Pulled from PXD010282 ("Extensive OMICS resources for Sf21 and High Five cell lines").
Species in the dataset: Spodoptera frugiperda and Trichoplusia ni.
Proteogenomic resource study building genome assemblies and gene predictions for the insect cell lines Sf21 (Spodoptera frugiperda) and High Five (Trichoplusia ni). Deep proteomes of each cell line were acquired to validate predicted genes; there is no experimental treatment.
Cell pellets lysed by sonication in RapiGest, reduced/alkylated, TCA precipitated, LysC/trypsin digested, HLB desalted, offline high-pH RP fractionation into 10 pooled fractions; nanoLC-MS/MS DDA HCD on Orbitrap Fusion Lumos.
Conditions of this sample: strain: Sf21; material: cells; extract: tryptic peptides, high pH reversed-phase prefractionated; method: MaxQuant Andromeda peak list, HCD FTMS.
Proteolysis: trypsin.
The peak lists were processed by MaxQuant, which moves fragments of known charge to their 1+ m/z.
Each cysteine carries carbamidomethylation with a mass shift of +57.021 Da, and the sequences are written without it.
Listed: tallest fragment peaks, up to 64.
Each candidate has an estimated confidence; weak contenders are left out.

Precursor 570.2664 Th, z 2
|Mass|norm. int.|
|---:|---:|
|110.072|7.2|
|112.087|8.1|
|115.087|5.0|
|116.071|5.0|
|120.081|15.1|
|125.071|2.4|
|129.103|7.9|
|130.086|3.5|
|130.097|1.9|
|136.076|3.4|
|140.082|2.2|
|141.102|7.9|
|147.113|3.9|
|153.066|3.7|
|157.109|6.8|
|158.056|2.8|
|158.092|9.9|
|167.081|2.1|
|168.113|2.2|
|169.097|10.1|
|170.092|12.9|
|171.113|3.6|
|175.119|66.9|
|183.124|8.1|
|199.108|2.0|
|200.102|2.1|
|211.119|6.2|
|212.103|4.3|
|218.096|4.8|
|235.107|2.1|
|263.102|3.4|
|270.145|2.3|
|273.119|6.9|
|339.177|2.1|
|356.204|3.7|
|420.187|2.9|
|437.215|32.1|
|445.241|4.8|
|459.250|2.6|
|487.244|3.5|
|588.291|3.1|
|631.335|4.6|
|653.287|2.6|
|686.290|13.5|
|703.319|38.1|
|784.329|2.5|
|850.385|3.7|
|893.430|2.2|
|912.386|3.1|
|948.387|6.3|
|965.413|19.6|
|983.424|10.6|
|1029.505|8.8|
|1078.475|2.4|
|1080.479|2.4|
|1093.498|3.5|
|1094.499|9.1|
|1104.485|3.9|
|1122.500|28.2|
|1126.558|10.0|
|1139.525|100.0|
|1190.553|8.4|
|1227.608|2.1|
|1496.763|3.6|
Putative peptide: RAQMTDFDR
How sure: 99%
Molecular formula: C46H74N16O16S
Precursor error: -0.6 ppm
Backbone bonds with an ion: 8 of 8
Annotated peaks: [(175.119, "y1 +R"), (437.215, "y3 +FD"), (653.287, "y5 +TD"), (784.329, "y6 +M"), (912.386, "y7 +Q"), (983.424, "y8 +A"), (356.204, "b3 +RAQ"), (487.244, "b4 +M"), (588.291, "b5 +T"), (703.319, "b6 +D"), (850.385, "b7 +F"), (965.413, "b8 +D"), (157.109, "y1-H2O"), (158.092, "y1-NH3"), (273.119, "y2-NH3"), (420.187, "y3-NH3"), (211.119, "b2-NH3"), (339.177, "b3-NH3"), (686.290, "b6-NH3"), (948.387, "b8-NH3"), (459.250, "a4"), (1139.525, "parent"), (200.102, "internal-AQ"), (235.107, "internal-DF-CO"), (263.102, "internal-DF"), (112.087, "imm. R-NH3"), (120.081, "imm. F")]